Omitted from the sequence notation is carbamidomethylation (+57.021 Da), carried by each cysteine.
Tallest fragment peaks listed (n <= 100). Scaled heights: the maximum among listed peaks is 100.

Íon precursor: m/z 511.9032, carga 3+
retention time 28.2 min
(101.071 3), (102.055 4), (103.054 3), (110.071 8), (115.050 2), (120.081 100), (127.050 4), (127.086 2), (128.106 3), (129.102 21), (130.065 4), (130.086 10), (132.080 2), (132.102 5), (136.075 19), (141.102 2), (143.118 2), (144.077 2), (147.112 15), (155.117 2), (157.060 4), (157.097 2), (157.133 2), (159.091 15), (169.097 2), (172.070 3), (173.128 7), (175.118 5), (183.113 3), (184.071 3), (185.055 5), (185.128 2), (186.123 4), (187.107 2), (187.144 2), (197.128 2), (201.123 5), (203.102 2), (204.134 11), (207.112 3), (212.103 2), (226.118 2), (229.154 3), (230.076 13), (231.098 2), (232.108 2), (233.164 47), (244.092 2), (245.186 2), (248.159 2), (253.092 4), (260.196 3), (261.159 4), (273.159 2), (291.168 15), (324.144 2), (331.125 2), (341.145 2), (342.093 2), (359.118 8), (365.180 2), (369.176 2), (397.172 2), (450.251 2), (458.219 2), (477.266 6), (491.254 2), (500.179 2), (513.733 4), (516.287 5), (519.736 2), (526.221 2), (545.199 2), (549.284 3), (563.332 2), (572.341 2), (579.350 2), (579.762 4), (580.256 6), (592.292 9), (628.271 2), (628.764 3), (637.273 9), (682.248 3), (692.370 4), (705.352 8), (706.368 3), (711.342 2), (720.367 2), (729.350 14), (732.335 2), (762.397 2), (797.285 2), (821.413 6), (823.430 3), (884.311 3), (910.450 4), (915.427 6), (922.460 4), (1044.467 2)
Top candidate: FINN(deam)EWHDSVSGK
Probability correct: 0.55
Close rivals: FIN(deam)NEWHDSVSGK, 0.45
Positional isomers that this scan does not fully resolve.
Protein: Aldehyde dehydrogenase 1A1 (ALDH1A1, P00352); Location: 24-36; Protein's organism: Homo sapiens
Annotated peaks for the leading candidate: 147.11 y1 | 204.13 y2 | 291.17 y3 | 477.27 y5 | 592.29 y6 | 729.35 y7 | 365.18 y7²⁺ | 915.43 y8 | 458.22 y8²⁺ | 1044.47 y9 | 580.26 y10²⁺ | 637.27 y11²⁺ | 261.16 b2 | 129.10 y1-H2O | 130.09 y1-NH3 | 186.12 y2-H2O | 187.11 y2-NH3 | 273.16 y3-H2O | 711.34 y7-H2O | 513.73 y9-H2O²⁺ | 628.27 y11-H2O²⁺ | 628.76 y11-NH3²⁺ | 233.16 a2 | 230.08 int(NN(deam)) | 253.09 int(HD) | 324.14 int(WH) | 359.12 int(NN(deam)E) | 545.20 int(NN(deam)EW) | 102.06 immonium E | 110.07 immonium H | 120.08 immonium F | 159.09 immonium W

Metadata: The sample under study is from Homo sapiens. Conditions of this sample: run type: fraction series; strain: MHCC97H; material: cells; health: hepatocellular carcinoma; method: Q Exactive, data-dependent LC-MS/MS. Fragmentation technique: HCD.